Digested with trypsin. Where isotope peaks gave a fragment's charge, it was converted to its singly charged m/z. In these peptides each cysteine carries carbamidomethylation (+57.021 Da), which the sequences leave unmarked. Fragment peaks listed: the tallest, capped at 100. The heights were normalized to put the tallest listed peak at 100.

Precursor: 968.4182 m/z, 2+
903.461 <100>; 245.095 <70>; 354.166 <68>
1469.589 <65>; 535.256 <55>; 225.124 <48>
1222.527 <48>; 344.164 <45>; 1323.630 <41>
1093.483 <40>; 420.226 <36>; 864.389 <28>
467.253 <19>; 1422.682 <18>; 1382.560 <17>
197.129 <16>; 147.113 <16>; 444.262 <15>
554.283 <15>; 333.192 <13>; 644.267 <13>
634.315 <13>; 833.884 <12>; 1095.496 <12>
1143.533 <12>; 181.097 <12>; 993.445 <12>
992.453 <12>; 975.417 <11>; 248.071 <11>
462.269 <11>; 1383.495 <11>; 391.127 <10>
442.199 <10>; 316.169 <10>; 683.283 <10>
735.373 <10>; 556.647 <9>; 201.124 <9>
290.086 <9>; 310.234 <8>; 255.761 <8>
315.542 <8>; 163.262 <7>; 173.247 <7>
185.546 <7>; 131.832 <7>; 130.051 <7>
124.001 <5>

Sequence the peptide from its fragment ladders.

Converting the precursor at m/z 968.4182 (2+) to neutral mass gives 1934.822 Da.

In the y series, reading runs from the C-terminus and begins at water plus a proton (19.018):
y1 147.113: +128.095 = K
y2 333.192: +186.079 = W
y3 420.226: +87.034 = S
y4 535.256: +115.030 = D
y5 634.315: +99.059 = V
y7 864.389: +230.074 = possibly E + T
y9 1093.483: +229.094 = possibly Q + T
y10 1222.527: +129.044 = E
y11 1382.560: +160.033 = C(+57.02)
y12 1469.589: +87.029 = S
Intact peptide (MH+) less the final y ion: 466.24 = a stretch of undetermined residues

b series (read from the N-terminus; start 1.007, a proton):
b? 225.124: +224.117 = a stretch of undetermined residues
b? 354.166: +129.042 = E
b? 467.253: +113.087 = L/I
b? 554.283: +87.030 = S

What the steps support is [224.117 Da]ELSCE[229.094 Da][230.074 Da]VDSWK; they leave the rest open. L stands for leucine or isoleucine, which have the same mass.

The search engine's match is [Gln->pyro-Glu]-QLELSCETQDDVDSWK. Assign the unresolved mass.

Gap 224.117 -> [Gln->pyro-Glu]-QL (224.116)
Gap 229.094 -> TQ (229.106)
Gap 230.074 -> DD (230.054)
The whole peptide comes to 1934.820 Da, against 1934.822 measured.

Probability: 99%
Annotated peaks: y1 at 147.113, y2 at 333.192, y3 at 420.226, y4 at 535.256, y5 at 634.315, y7 at 864.389, y9 at 1093.483, y10 at 1222.527, y11 at 1382.560, y12 at 1469.589, b2 at 225.124, b3 at 354.166, b4 at 467.253, b5 at 554.283, y2-NH3 at 316.169, y8-NH3 at 975.417, a2 at 197.129, internal-LS at 201.124, internal-SC at 248.071, internal-CET at 391.127